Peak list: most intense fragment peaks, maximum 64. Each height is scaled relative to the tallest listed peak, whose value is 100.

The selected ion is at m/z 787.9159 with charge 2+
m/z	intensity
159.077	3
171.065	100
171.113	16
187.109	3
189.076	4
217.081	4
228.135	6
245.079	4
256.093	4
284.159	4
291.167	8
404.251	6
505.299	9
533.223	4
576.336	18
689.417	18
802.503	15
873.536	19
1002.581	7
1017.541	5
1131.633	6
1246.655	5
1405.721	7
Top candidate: GIGTDEEAIIATLGSK
Match probability: 0.99
Mass error: -1.7 ppm; Explained intensity: 52%; Cleavages seen: 12 of 15; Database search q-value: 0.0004; Protein match: Annexin (ANX1, B8CCQ1); Residues: 35-50; Precursor neutral mass: 1573.817 Da; Residues whose order the peaks leave open: G1-I2, G14-K16
Interpreted peaks:
int. GT	159.077
b(2)	171.113
int. TD	217.081
b(3)	228.135
int. DE	245.079
y(3)	291.167
y(4)	404.251
y(5)	505.299
y(6)	576.336
y(7)	689.417
y(8)	802.503
y(9)	873.536
y(10)	1002.581
y(11)	1131.633
y(12)	1246.655

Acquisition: Experimental condition: organism: Thalassiosira pseudonana; strain: CCMP1335; material: whole cells; treatment: cobalt added (no zinc); time: log phase; medium: EDTA-buffered trace metal seawater medium. Digestion of the proteins employed trypsin. Tandem mass spectra were obtained on Q Exactive.